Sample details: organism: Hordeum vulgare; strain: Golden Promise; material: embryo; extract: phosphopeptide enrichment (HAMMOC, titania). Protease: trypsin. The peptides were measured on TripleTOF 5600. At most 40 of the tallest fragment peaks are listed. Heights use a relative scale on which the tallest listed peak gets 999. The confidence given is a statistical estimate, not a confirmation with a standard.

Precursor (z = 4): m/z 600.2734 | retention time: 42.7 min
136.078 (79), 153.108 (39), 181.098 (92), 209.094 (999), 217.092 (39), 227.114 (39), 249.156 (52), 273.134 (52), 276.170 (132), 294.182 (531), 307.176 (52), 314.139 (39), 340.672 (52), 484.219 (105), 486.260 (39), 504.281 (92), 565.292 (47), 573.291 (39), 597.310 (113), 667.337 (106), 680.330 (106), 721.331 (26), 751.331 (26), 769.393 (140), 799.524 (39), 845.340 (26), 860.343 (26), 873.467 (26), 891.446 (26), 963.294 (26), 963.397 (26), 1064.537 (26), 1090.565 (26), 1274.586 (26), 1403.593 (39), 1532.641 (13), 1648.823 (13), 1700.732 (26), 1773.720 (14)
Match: DRPDLTAPESC[+305.0682]QLYLDTR
Probability: 85%
Chemical formula: C98H156N28O38S2; Monoisotopic mass: 2397.0577 Da; Explained intensity: 32%; Bond coverage: 9 of 17; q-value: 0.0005; Measured neutral mass: 2397.064 Da; Order not shown by the fragments: D1-D4, S10-L13, L15-D16, T17-R18
Matched peaks: 276.170 (y_2); 504.281 (y_4); 667.337 (y_5); 1403.593 (y_9); 1532.641 (y_10); 1700.732 (y_12); 484.219 (b_4); 597.310 (b_5); 769.393 (b_7); 486.260 (y_4-H2O); 891.446 (y_7-NH3); 680.330 (b_6-H2O); 340.672 (b_6-H2O²⁺); 314.139 (int PES); 136.078 (immonium Y)